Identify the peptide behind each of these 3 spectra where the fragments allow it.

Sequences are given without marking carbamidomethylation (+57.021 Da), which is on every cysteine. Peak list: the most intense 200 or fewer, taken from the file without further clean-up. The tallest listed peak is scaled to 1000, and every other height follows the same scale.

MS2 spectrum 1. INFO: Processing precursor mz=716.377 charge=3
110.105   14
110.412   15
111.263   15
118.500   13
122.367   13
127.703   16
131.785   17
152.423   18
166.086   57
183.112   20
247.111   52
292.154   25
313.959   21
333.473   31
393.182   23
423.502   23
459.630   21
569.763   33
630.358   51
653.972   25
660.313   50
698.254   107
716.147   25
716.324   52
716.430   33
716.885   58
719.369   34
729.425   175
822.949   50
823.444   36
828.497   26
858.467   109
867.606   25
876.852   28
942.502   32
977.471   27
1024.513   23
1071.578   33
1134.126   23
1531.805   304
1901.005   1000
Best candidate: none found

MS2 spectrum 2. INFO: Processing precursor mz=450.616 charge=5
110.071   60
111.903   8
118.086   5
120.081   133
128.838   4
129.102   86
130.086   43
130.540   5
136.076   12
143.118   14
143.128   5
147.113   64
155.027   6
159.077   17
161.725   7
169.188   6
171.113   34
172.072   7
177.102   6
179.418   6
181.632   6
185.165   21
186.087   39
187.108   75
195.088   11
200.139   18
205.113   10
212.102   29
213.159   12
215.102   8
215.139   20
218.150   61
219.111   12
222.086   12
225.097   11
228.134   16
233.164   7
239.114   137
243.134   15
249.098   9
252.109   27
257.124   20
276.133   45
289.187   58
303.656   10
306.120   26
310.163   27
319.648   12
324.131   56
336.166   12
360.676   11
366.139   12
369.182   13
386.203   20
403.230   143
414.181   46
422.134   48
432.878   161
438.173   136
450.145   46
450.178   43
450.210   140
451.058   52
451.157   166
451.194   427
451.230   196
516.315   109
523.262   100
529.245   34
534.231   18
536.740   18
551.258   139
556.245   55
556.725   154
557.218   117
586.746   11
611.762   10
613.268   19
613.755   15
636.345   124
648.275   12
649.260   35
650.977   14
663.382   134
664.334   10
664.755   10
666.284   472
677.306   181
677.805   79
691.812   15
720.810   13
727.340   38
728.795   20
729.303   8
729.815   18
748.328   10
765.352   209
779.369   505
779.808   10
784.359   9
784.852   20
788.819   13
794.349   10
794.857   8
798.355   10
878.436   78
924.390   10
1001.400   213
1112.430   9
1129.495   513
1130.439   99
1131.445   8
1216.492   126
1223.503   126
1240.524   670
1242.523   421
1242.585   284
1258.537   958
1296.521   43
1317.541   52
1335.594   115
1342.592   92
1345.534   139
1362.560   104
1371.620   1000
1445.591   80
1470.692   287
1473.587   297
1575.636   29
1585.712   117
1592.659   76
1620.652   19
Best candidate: unknown

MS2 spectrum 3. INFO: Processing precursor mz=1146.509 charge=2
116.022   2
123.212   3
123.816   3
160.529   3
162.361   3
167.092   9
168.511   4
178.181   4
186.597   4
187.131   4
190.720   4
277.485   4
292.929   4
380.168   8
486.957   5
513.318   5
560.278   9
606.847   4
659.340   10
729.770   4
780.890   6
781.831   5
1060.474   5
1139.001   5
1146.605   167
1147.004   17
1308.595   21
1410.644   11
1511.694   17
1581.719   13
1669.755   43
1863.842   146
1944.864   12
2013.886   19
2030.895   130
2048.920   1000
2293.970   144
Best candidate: no confident match

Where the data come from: The sample analysed here came from Homo sapiens. Affinity purification-mass spectrometry of Twin-Strep-tagged PD-1 expressed in Jurkat T cells to define the PD-1 interactome after contact with Raji B cells, with or without PD-L1 and the superantigen SEE. Cells were lysed before or 2 and 5 min after contact, with untagged PD-1 Jurkat cells as specificity controls, in three biological replicates. The runs here are peak lists from data-dependent runs used for spectral library building. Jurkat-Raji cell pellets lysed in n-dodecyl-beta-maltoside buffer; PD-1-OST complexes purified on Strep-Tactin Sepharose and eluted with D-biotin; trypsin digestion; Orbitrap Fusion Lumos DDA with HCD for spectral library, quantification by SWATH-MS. The protease here was trypsin. Tandem mass spectra were obtained on Orbitrap Fusion Lumos. Multiply charged fragments may be listed at their singly charged m/z, since the data were charge-deconvoluted.